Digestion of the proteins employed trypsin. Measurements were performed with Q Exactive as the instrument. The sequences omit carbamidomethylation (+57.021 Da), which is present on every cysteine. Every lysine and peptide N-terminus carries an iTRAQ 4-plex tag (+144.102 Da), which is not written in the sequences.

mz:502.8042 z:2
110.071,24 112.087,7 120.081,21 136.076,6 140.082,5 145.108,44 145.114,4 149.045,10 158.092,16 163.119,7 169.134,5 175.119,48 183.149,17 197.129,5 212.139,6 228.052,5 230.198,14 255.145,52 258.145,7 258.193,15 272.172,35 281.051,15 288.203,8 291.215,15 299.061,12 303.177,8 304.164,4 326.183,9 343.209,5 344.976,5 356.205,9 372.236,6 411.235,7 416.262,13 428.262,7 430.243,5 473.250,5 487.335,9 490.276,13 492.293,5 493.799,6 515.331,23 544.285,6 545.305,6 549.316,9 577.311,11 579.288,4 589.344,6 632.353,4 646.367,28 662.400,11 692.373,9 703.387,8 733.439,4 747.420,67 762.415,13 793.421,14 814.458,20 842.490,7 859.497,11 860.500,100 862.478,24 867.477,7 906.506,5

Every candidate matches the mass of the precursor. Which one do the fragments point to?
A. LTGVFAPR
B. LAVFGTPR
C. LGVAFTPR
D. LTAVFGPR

Choice A, LTGVFAPR.

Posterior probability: 0.99
Assigned peaks: 747.420 [y7], 255.145 [y2-NH3], 175.119 [y1], 145.108 [cleaved tag], 272.172 [y2], 646.367 [y6], 515.331 [b4], 120.081 [Imm-F], 158.092 [y1-NH3], 258.193 [b1], 230.198 [a1], 416.262 [b3], 490.276 [y4], 662.400 [b5], 326.183 [y3-NH3], 487.335 [a4], 258.145 [int(TGV)], 112.087 [Imm-R-NH3], 589.344 [y5], 493.799 [precursor-H2O(2+)], 343.209 [y3], 473.250 [y4-NH3], 304.164 [int(GVF)], 733.439 [b6]